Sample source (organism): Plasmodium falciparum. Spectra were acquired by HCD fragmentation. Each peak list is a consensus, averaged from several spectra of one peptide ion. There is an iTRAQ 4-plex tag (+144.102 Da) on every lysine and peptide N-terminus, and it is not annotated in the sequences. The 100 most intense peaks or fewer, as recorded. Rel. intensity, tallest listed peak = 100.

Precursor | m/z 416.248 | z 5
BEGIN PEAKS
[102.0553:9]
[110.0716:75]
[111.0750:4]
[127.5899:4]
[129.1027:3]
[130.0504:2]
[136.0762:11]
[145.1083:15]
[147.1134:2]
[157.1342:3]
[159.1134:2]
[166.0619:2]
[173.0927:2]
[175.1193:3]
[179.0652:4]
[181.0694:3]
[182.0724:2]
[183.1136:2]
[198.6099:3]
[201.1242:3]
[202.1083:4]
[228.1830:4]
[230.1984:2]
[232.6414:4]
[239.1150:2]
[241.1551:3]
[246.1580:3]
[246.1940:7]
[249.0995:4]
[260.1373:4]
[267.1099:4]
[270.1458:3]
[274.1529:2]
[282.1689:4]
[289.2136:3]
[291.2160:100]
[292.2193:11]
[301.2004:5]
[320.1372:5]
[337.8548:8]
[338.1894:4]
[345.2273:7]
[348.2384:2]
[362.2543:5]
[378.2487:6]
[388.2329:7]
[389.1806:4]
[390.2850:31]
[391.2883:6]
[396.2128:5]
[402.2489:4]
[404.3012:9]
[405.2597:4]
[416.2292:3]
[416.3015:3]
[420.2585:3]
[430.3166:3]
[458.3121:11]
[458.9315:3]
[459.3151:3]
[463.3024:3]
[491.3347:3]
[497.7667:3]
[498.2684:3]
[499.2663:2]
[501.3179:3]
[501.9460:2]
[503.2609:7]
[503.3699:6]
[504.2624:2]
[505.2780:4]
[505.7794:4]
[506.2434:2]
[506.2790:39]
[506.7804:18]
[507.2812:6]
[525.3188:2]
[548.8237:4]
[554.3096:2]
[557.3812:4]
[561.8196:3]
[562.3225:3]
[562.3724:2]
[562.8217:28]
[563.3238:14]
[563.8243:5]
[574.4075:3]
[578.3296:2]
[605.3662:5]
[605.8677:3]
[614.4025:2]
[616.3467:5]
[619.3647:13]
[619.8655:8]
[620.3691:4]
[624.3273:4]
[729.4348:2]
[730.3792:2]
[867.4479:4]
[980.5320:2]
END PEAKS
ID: HNLDKDLIHEAIVK - confident
Elemental formula: C85[13C]9H157N24[15N]3O25 | Calculated mass: 2076.2057 Da | Matched intensity: 69% | Cleavages seen: 11 of 13 | Source protein: Adenosine deaminase (ADA, Q8IJA9) | Location: 141-154 | Order not shown by the fragments: L3-D4, K5-D6
Explained peaks: 102.0553 immonium E | 110.0716 immonium H | 111.0750 immonium H isotope | 145.1083 intact tag | 198.6099 b2++ | 239.1150 int(HE-CO) | 249.0995 int(HE-H2O) | 267.1099 int(HE) | 282.1689 b1+ | 291.2160 y1+ | 292.2193 y1+ isotope | 337.8548 b6+++ | 338.1894 b6+++ isotope | 388.2329 int(DK) | 390.2850 y2+ | 391.2883 y2+ isotope | 396.2128 b2+ | 458.9315 b9+++ | 497.7667 b6-NH3++ | 498.2684 b6-NH3++ isotope | 501.3179 int(LDK) | 501.9460 b10+++ | 503.2609 int(DKD) | 503.3699 y3+ | 504.2624 int(DKD) isotope | 506.2790 b6++ | 506.7804 b6++ isotope | 507.2812 b6++ 2nd isotope | 554.3096 b7-NH3++ | 557.3812 y4-NH3+ | 562.8217 b7++ | 563.3238 b7++ isotope | 563.8243 b7++ 2nd isotope | 574.4075 y4+ | 614.4025 int(KDLI) | 616.3467 int(LDKD) | 619.3647 b8++ | 619.8655 b8++ isotope | 620.3691 b8++ 2nd isotope | 624.3273 b4+